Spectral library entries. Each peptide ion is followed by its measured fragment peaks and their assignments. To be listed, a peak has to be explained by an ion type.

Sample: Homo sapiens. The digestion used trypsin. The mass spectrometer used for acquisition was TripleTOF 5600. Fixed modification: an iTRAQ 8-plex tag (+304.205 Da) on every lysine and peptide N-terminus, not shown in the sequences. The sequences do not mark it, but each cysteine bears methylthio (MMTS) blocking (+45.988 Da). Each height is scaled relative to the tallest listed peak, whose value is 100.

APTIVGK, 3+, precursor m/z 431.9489
305.210 19 cleaved tag
312.187 2 int(PTI)
348.250 6 a1
376.248 100 b1
451.317 28 y1
473.298 3 b2
508.336 69 y2
556.336 29 b3-H2O
574.345 27 b3
607.409 19 y3
659.434 9 a4
669.428 5 b4-H2O
687.425 16 b4
720.476 3 y4
Est. probability: 98%